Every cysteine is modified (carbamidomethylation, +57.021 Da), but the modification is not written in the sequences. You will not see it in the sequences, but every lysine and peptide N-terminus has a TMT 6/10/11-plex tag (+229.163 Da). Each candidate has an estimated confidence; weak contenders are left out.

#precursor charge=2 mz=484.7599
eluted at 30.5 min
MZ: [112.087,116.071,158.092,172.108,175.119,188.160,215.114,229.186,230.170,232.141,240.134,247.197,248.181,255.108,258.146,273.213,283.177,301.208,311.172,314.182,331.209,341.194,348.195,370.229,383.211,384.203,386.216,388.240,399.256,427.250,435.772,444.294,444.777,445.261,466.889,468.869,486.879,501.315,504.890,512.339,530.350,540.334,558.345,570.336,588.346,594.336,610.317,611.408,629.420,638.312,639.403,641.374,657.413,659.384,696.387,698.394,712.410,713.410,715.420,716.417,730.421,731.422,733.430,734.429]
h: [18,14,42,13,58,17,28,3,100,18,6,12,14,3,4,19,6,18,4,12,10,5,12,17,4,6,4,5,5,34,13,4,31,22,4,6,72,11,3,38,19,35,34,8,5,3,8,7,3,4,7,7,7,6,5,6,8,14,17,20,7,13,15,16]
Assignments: 175.12 y1 +R | 232.14 y2 +G | 331.21 y3 +V | 444.29 y4 +L | 501.32 y5 +G | 301.21 b1 +A | 638.31 b4 +S(ph)GL | 158.09 y1-17 | 215.11 y2-17 | 314.18 y3-17 | 570.34 y6-98 | 370.23 b2-98 | 427.25 b3-98 | 540.33 b4-98 | 639.40 b5-98 | 273.21 a1 | 610.32 a4 | 435.77 precursor-98(2+) | 112.09 imm. R-17 | 230.17 whole tag
ID: AS(ph)GLVGR
P(correct): 99%
Also possible: none
Modifications: phosphorylation on S2
Chemical formula: C35[13C]4H71N11[15N]O14P
Calculated monoisotopic mass: 967.5055 Da
Mass error: -0.2 ppm
Explained intensity: 47%
Backbone bonds with an ion: 6 of 6
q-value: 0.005
Protein match: SUN domain-containing protein 2 (SUN2, Q9UH99)
Taxon: Homo sapiens
Stretches of unproven order: none

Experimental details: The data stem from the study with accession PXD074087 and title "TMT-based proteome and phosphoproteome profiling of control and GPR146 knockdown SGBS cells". The sample material stems from Homo sapiens. Conditions of this sample: strain: SGBS; material: preadipocyte cells; extract: TiO2-enriched phosphopeptides; multiplexed conditions: control and GPR146 knockdown, 3 replicates each. The proteins were cleaved with trypsin. Tandem mass spectra were obtained on Orbitrap Fusion Lumos by means of HCD fragmentation.